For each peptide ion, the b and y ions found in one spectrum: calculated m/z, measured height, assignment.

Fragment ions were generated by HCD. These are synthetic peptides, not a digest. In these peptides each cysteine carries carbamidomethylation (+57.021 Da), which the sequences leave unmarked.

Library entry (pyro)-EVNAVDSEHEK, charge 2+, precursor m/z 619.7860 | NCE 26
mz 744.316 intensity 100 y6+
mz 396.188 intensity 88 b4+
mz 325.151 intensity 81 b3+
mz 843.384 intensity 53 y7+
mz 629.289 intensity 27 y5+
mz 514.736 intensity 22 y9++
mz 495.256 intensity 16 b5+
mz 914.421 intensity 13 y8+
mz 457.714 intensity 11 y8++
mz 413.214 intensity 9 y3+
mz 276.155 intensity 7 y2+
mz 147.113 intensity 5 y1+
mz 211.108 intensity 5 b2+
mz 542.257 intensity 5 y4+
mz 963.417 intensity 4 b9+
mz 1092.459 intensity 4 b10+
mz 422.196 intensity 3 y7++
mz 610.283 intensity 3 b6+
mz 1028.464 intensity 2 y9+

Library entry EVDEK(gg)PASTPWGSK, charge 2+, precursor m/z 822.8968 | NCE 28
mz 930.468 intensity 100 y9+
mz 574.298 intensity 19 y5+
mz 715.326 intensity 12 b5+
mz 586.807 intensity 8 y10++
mz 1172.606 intensity 7 y10+
mz 762.378 intensity 6 y7+
mz 675.346 intensity 5 y6+
mz 708.841 intensity 5 y12++
mz 291.166 intensity 4 y3+
mz 833.415 intensity 4 y8+
mz 473.188 intensity 3 b4+
mz 651.328 intensity 3 y11++
mz 1416.675 intensity 3 y12+
mz 147.113 intensity 2 y1+
mz 229.118 intensity 2 b2+
mz 344.145 intensity 2 b3+
mz 477.246 intensity 2 y4+
mz 1071.495 intensity 2 b9+
mz 234.145 intensity 1 y2+
mz 1301.648 intensity 1 y11+

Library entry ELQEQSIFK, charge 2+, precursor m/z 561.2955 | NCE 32
mz 751.398 intensity 100 y6+
mz 294.181 intensity 83 y2+
mz 879.457 intensity 66 y7+
mz 494.297 intensity 55 y4+
mz 147.113 intensity 45 y1+
mz 622.356 intensity 44 y5+
mz 243.134 intensity 16 b2+
mz 407.265 intensity 16 y3+
mz 371.193 intensity 5 b3+
mz 496.774 intensity 3 y8++
mz 992.541 intensity 2 y8+
mz 975.478 intensity 1 b8+

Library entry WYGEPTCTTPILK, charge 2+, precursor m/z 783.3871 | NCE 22
mz 1030.560 intensity 100 y9+
mz 536.214 intensity 73 b4+
mz 350.150 intensity 63 b2+
mz 1216.624 intensity 50 y11+
mz 515.784 intensity 34 y9++
mz 470.334 intensity 21 y4+
mz 407.171 intensity 18 b3+
mz 690.347 intensity 11 y12++
mz 260.197 intensity 8 y2+
mz 147.113 intensity 7 y1+
mz 571.381 intensity 5 y5+
mz 608.816 intensity 5 y11++
mz 672.429 intensity 5 y6+
mz 1159.603 intensity 5 y10+
mz 1379.688 intensity 5 y12+
mz 832.460 intensity 4 y7+
mz 933.507 intensity 3 y8+
mz 1096.440 intensity 3 b9+
mz 580.305 intensity 2 y10++
mz 734.314 intensity 2 b6+
mz 1306.577 intensity 2 b11+
mz 1419.661 intensity 2 b12+

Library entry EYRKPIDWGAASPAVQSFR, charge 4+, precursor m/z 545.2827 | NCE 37
mz 537.278 intensity 100 y4+
mz 636.346 intensity 60 y5+
mz 409.219 intensity 52 y3+
mz 865.455 intensity 45 y16++
mz 175.119 intensity 35 y1+
mz 707.383 intensity 23 y6+
mz 687.844 intensity 22 b12++
mz 644.328 intensity 14 b11++
mz 804.436 intensity 14 y7+
mz 322.187 intensity 12 y2+
mz 608.809 intensity 11 b10++
mz 902.473 intensity 11 b7+
mz 402.722 intensity 10 y7++
mz 573.291 intensity 8 b9++
mz 577.309 intensity 7 b4+
mz 736.370 intensity 7 b13++
mz 449.214 intensity 6 b3+
mz 771.889 intensity 6 b14++
mz 545.786 intensity 5 y11++
mz 752.881 intensity 3 y14++
mz 1088.552 intensity 3 b8+
mz 1287.648 intensity 3 b11+
mz 1374.680 intensity 3 b12+

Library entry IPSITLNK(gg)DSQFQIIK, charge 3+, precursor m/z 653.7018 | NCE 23
mz 923.507 intensity 100 y15++
mz 874.981 intensity 83 y14++
mz 147.113 intensity 52 y1+
mz 211.144 intensity 52 b2+
mz 863.499 intensity 52 y7+
mz 774.923 intensity 48 y12++
mz 260.197 intensity 39 y2+
mz 548.803 intensity 39 b9++
mz 978.525 intensity 35 y8+
mz 610.835 intensity 26 y9++
mz 667.857 intensity 26 y10++
mz 776.466 intensity 26 y6+
mz 298.176 intensity 22 b3+
mz 491.290 intensity 22 b8++
mz 512.308 intensity 22 b5+
mz 850.454 intensity 22 b14++
mz 373.281 intensity 17 y3+
mz 411.260 intensity 17 b4+
mz 501.340 intensity 17 y4+
mz 724.399 intensity 17 y11++
mz 625.392 intensity 13 b6+
mz 656.349 intensity 13 b11++
mz 739.435 intensity 13 b7+
mz 793.912 intensity 13 b13++
mz 831.465 intensity 13 y13++
mz 906.996 intensity 13 b15++
mz 432.253 intensity 9 y7++
mz 592.320 intensity 9 b10++
mz 729.883 intensity 4 b12++

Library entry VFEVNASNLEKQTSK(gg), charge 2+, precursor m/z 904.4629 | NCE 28
mz 376.187 intensity 100 b3+
mz 1333.671 intensity 84 y11+
mz 1148.591 intensity 65 y9+
mz 247.144 intensity 60 b2+
mz 261.156 intensity 59 y1+
mz 348.188 intensity 58 y2+
mz 1219.628 intensity 48 y10+
mz 705.389 intensity 44 y5+
mz 1061.559 intensity 32 y8+
mz 1432.739 intensity 26 y12+
mz 947.516 intensity 25 y7+
mz 716.873 intensity 24 y12++
mz 834.432 intensity 23 y6+
mz 449.235 intensity 22 y3+
mz 1460.738 intensity 22 b13+
mz 660.335 intensity 21 b6+
mz 475.255 intensity 19 b4+
mz 781.394 intensity 16 y13++
mz 1359.690 intensity 15 b12+
mz 1561.782 intensity 14 y13+
mz 854.929 intensity 13 y14++
mz 974.494 intensity 13 b9+
mz 577.294 intensity 9 y4+
mz 861.410 intensity 8 b8+
mz 589.298 intensity 7 b5+
mz 667.339 intensity 7 y11++

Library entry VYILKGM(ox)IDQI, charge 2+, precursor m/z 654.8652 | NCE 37
mz 263.139 intensity 100 b2+
mz 376.223 intensity 28 b3+
mz 821.459 intensity 11 b7+
mz 132.102 intensity 10 y1+
mz 260.160 intensity 7 y2+
mz 933.507 intensity 7 y8+
mz 820.423 intensity 6 y7+
mz 489.307 intensity 5 b4+
mz 1046.591 intensity 5 y9+
mz 1049.570 intensity 5 b9+
mz 375.187 intensity 4 y3+
mz 934.543 intensity 4 b8+
mz 617.402 intensity 2 b5+

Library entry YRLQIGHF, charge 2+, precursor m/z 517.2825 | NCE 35
mz 731.420 intensity 100 b6+
mz 303.145 intensity 31 y2+
mz 561.314 intensity 22 b4+
mz 674.398 intensity 16 b5+
mz 434.743 intensity 13 b7++
mz 360.167 intensity 10 y3+
mz 868.479 intensity 8 b7+
mz 714.393 intensity 7 y6+
mz 320.172 intensity 6 b2+
mz 473.251 intensity 5 y4+
mz 166.086 intensity 4 y1+
mz 281.161 intensity 3 b4++
mz 433.256 intensity 3 b3+